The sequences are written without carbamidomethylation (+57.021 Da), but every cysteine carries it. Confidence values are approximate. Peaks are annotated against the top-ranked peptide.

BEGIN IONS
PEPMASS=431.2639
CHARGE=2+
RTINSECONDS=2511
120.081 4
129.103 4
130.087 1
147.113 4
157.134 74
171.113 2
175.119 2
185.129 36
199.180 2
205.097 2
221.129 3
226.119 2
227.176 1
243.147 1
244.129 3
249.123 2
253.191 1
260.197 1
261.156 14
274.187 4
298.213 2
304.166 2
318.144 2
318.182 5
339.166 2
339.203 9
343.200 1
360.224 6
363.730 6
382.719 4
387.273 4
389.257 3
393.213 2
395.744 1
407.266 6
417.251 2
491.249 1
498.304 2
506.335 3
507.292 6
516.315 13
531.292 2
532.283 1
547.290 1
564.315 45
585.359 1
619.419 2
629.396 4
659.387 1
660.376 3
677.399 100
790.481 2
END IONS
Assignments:
  120.081 imm F
  129.103 y1-H2O
  130.087 y1-NH3
  147.113 y1
  157.134 a2
  171.113 internal LG
  185.129 b2
  199.180 internal IL-CO
  205.097 internal GF
  227.176 internal IL
  243.147 y2-H2O
  244.129 y2-NH3
  261.156 y2
  298.213 b3
  304.166 internal GFV
  318.182 internal LGF
  339.203 y6(2+)
  343.200 y3-NH3
  360.224 y3
  395.744 y7(2+)
  417.251 internal LGFV
  507.292 y4
  547.290 y5-NH3
  564.315 y5
  660.376 y6-NH3
  677.399 y6
  790.481 y7
Proposed peptide: AILGFVNK
Posterior probability: 0.99
Mods: none
Chemical formula: C41H68N10O10
Share of listed intensity explained: 82%
Cleavages seen: 7 of 7
Order not shown by the fragments: none

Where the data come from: The specimen is from Homo sapiens. Spectra were acquired by HCD fragmentation.